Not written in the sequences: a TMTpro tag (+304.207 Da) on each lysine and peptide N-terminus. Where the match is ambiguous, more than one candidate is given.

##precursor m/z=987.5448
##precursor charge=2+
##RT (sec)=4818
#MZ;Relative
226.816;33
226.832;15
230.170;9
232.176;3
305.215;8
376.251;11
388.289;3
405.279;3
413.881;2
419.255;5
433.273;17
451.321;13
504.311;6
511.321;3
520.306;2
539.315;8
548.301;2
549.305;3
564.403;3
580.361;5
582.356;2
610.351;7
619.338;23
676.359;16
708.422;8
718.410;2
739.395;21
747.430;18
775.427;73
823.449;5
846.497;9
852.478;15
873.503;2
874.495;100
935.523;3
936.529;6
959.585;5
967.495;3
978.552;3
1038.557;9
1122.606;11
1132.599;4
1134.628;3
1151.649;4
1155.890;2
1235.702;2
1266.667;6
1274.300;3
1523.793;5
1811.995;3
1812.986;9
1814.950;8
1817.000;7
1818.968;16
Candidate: AYAEIWLDQEK
Probability: 99%
Chemical formula: C79[13C]14H142N16[15N]4O26
Calculated monoisotopic mass: 1973.0755 Da
Explained intensity: 26%
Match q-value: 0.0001
Observed mass: 1973.075 Da
Residues whose order the peaks leave open: none
Annotation: 739.395 b4, 852.478 b5, 451.321 y1, 376.251 b1, 1122.606 y6, 1038.557 b6, 708.422 y3, 305.215 cleaved tag, 539.315 b2, 610.351 b3, 1266.667 b8, 936.529 y5, 823.449 y4, 580.361 y2, 1151.649 b7, 511.321 a2, 1235.702 y7, 582.356 a3

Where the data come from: Enzyme used for proteolysis: trypsin. MS used: Orbitrap Fusion Lumos.